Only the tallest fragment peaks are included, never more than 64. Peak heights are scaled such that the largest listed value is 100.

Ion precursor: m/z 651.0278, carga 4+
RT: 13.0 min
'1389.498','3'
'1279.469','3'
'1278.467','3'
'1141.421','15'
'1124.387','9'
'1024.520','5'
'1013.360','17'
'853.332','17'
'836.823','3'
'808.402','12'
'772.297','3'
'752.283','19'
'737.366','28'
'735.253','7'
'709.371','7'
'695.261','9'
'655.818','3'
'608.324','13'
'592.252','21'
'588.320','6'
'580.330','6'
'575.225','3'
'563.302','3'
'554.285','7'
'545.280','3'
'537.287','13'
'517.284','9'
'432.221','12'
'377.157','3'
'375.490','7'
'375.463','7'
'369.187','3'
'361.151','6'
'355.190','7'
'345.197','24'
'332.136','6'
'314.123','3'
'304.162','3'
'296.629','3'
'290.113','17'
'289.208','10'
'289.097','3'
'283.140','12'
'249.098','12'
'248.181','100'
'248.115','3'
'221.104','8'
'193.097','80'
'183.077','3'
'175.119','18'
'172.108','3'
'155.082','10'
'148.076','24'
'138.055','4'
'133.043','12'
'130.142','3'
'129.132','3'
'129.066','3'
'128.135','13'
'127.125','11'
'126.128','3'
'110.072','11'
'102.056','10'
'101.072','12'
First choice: GASKYSAEAQAMQHQC[+57.0215]TC[+57.0215]C[+57.0215]QER
Probability correct: 90%
Molecular formula: C101H161N35O38S4
Precursor mass error: +7.5 ppm
Share of listed intensity explained: 28%
From protein: Mucin-5B (MUC5B, Q9HC84)
Protein positions: 5687-5708
Organism: Homo sapiens
Fragment matches: a2 = 101.072, Imm-E = 102.056, Imm-H = 110.072, b2 = 129.066, Imm-C(cam) = 133.043, y1 = 175.119, y4^2 = 296.629, y2 = 304.162, y3 = 432.221, y4-NH3 = 575.225, y4 = 592.252, y10-NH3^2 = 695.261, y5-NH3 = 735.253, y5 = 752.283, y6 = 853.332, y7 = 1013.360, y8-NH3 = 1124.387, y8 = 1141.421

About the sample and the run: The sample derives from Homo sapiens. The sample: material: induced sputum supernatant. Peptides were fragmented with HCD.